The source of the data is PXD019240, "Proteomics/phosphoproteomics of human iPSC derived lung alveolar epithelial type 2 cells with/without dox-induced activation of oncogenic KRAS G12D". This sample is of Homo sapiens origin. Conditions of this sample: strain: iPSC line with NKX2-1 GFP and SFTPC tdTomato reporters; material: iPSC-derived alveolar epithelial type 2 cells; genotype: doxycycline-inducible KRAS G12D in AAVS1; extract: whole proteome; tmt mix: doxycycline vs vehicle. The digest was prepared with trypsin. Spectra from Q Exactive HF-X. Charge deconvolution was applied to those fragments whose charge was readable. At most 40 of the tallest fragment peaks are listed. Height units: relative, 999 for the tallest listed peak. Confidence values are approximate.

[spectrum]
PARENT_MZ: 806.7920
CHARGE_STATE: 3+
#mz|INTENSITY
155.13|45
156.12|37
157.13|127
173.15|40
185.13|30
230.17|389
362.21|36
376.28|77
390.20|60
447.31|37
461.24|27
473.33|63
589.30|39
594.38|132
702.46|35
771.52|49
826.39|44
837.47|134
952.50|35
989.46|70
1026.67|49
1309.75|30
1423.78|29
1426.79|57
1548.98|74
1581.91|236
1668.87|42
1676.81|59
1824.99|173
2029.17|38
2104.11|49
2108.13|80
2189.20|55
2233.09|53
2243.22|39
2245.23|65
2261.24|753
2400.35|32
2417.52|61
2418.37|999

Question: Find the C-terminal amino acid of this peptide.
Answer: K = lysine.

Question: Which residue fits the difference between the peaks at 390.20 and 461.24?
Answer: The spacing comes out at 71.04. That corresponds to alanine (A), residue mass 71.04.

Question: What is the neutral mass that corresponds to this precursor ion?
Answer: Neutral mass = 3 × (m/z − 1.00728) = 2417.354 Da.

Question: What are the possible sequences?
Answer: [+229.1629]-C[+57.0215]AQYK[+229.1629]K[+229.1629]DGADFAK[+229.1629]
Est. probability: 99%

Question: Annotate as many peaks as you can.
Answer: 2418.37 precursor | 230.17 tag ion | 1581.91 b7 | 1824.99 b10 | 837.47 y6 | 594.38 y3 | 376.28 y1 | 390.20 b1 | 589.30 b3 | 2029.17 y12 | 447.31 y2 | 362.21 a1 | 952.50 y7 | 1309.75 y8 | 461.24 b2

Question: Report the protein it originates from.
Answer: Fructose-bisphosphate aldolase C (ALDOC, P09972), residues 135 to 147 (other genes whose proteins hold it: 1).

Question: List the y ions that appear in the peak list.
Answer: y1, y2, y3, y6, y7, y8 and y12.